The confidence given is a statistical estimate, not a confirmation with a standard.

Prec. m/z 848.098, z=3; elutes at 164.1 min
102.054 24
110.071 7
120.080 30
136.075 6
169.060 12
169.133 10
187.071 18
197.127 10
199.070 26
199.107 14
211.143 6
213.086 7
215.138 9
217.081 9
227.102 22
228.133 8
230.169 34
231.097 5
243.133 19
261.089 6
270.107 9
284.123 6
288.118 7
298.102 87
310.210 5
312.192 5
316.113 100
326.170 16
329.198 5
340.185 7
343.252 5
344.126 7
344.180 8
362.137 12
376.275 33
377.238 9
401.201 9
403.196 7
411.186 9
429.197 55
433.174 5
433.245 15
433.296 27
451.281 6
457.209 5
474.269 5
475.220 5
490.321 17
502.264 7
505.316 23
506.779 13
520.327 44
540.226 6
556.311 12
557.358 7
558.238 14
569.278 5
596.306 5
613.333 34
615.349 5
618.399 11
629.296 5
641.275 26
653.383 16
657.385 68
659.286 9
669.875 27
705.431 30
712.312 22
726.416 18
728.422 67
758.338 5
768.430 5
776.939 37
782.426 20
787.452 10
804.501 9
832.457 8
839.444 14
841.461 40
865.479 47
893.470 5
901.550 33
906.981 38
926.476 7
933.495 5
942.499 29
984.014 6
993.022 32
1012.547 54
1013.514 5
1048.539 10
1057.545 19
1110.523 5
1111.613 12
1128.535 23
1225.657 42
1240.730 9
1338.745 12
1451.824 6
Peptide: (+42.01)-GSELETAMETLINVFHAHSGK(+229.16)
Confidence: firm
Modified residues: acetylation on the N-terminus and a TMT 6/10/11-plex tag on K21; Elemental formula: C108[13C]4H177N28[15N]O36S; Explained intensity: 78%; Bonds covered: 19 of 20; Protein match: Protein S100-A1 (S100A1, A0ABI7WT76); Residues: 162-182; Species: Felis catus; Order taken from the database: G1-S2
Marked peaks:
102.05: imm(E)
110.07: imm(H)
120.08: imm(F)
169.06: b2-H2O
187.07: b2
197.13: int. TL-H2O
199.07: int. SE-H2O
213.09: int. ET-H2O
215.14: int. TL
217.08: int. SE
228.13: int. IN
230.17: intact tag
231.10: int. ET
243.13: int. EL
261.09: int. ME
288.12: a3
298.10: b3-H2O
316.11: b3
326.17: int. LET-H2O
329.20: y4^2
344.13: int. MET-H2O
344.18: int. LET
362.14: int. MET
376.28: y1
401.20: a4
411.19: b4-H2O
429.20: b4
433.17: int. ETAM
433.25: y6^2
433.30: y2
474.27: int. INVF
475.22: int. METL
506.78: y7^2
520.33: y3
540.23: b5-H2O
556.31: y8^2
558.24: b5
613.33: y9^2
641.28: b6-H2O
657.39: y4
659.29: b6
669.88: y10^2
712.31: b7-H2O
726.42: y11^2
728.42: y5
768.43: y12-NH3^2
776.94: y12^2
832.46: y13-H2O^2
841.46: y13^2
865.48: y6
906.98: y14^2
933.50: y15-H2O^2
942.50: y15^2
984.01: y16-H2O^2
993.02: y16^2
1012.55: y7
1048.54: y17-H2O^2
1057.55: y17^2
1111.61: y8
1225.66: y9
1338.75: y10
1451.82: y11

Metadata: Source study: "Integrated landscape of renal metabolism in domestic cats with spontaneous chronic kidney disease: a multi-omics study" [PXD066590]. organism=Felis catus. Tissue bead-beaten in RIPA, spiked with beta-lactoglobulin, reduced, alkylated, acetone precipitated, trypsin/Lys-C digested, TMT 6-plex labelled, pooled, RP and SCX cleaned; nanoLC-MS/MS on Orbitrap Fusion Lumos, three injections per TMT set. Sample details: material: kidney cortex. Cleavage enzyme: trypsin. Data were collected on Orbitrap Fusion Lumos.